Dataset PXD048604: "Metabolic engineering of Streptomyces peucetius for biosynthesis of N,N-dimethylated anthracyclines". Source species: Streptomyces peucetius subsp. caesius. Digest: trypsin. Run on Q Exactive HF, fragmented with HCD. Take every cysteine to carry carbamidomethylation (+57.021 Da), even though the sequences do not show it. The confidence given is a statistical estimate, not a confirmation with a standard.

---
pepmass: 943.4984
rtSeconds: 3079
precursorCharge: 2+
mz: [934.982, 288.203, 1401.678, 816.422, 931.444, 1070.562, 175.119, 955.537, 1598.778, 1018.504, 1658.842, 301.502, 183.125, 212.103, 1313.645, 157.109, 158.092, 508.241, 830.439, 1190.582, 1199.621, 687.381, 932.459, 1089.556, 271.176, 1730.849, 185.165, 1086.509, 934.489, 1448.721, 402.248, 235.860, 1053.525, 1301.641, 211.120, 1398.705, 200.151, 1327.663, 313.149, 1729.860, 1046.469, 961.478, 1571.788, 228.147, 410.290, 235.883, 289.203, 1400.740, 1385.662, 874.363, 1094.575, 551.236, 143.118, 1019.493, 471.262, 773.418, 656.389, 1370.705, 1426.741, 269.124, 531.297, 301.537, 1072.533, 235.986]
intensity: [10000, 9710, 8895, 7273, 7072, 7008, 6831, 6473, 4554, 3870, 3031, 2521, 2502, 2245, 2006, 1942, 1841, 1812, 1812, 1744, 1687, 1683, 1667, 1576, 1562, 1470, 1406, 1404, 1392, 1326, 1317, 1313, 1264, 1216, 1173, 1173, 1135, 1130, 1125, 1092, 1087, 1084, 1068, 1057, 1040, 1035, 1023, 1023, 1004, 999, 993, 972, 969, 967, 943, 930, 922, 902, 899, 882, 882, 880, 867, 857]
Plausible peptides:
#1 RAPLFAALDDEQAAELR - 99%
Modified residues: none
Molecular formula: C82H132N24O27
Precursor error: +6.8 ppm
Explained intensity: 61%
Cleavages seen: 13 of 16
Source protein: Crp/Fnr family transcriptional regulator (OGH68_20050, A0ABY6I947)
Residues: 7-23
Precursor neutral mass: 1884.982 Da
Residues the ladder does not order: P3-L4, A7-L8, A14-E15
Annotation:
y1-H2O+: 157.109
y1-NH3+: 158.092
y1+: 175.119
a2+: 200.151
b2-NH3+: 211.120
b2+: 228.147
y2-NH3+: 271.176
y2+: 288.203
y4-NH3+: 471.262
b6+: 656.389
y6+: 687.381
y7+: 816.422
y8+: 931.444
precursor-H2O++: 934.489
precursor-NH3++: 934.982
b9+: 955.537
y9+: 1046.469
b10-NH3+: 1053.525
b10+: 1070.562
b11+: 1199.621
y12+: 1301.641
b12+: 1327.663
a13+: 1370.705
b13+: 1398.705
y13+: 1448.721
b15+: 1598.778
y15+: 1658.842
y16+: 1729.860
y16+ M+1: 1730.849